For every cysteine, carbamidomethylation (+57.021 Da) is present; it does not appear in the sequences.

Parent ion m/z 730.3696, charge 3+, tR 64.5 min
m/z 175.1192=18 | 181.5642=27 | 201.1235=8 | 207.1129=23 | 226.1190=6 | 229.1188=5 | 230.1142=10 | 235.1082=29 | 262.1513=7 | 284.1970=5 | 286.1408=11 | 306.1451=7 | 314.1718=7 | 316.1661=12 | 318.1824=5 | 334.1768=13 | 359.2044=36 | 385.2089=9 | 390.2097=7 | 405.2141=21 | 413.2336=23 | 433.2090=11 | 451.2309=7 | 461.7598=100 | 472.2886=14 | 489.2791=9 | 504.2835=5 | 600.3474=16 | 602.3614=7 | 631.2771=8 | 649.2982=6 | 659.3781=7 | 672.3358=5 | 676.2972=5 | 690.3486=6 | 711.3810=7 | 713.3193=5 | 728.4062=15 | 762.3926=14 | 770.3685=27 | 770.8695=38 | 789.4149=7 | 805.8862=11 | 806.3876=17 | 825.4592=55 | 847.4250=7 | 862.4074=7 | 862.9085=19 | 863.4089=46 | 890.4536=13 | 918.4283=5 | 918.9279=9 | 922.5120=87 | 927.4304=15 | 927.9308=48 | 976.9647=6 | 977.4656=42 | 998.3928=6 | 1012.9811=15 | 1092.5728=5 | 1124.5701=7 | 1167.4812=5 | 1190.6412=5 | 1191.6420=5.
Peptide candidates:
1. VSFAVDK[Acetyl]FESDPPQQLPSR, 99%
Formula: C98H149N25O32
Theoretical neutral mass: 2188.0800 Da
Precursor mass error: +3.2 ppm
Share of listed intensity explained: 53%
Bond coverage: 13 of 18
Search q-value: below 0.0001
Protein: GLC7-interacting protein 3 (GIP3, Q03016)
Location: 285-303
Precursor neutral mass: 2188.087 Da
Order not fixed by the main ion series: V1-F3, D6-K7, F8-E9, S10-D11
Peak annotations: 175.1192 is y1, 207.1129 is internal SF-CO, 226.1190 is internal PQ, 235.1082 is internal SF, 262.1513 is y2, 286.1408 is internal DK[Acetyl], 306.1451 is internal SFA, 316.1661 is b3-H2O, 318.1824 is internal K[Acetyl]F, 334.1768 is b3, 359.2044 is y3, 385.2089 is internal VDK[Acetyl], 405.2141 is b4, 413.2336 is y7++, 433.2090 is internal DK[Acetyl]F, 451.2309 is internal PPQQ, 461.7598 is y8++, 472.2886 is y4, 504.2835 is b5, 600.3474 is y5, 711.3810 is y6-NH3, 728.4062 is y6, 789.4149 is b7, 825.4592 is y7, 922.5120 is y8, 1124.5701 is y10

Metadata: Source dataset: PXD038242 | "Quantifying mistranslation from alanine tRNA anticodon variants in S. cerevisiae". Sample source (organism): Saccharomyces cerevisiae. Experimental condition: material: cells; medium: medium lacking leucine and uracil. Peptides were produced with trypsin as the protease. Spectra were acquired by HCD fragmentation; the instrument was Orbitrap Eclipse.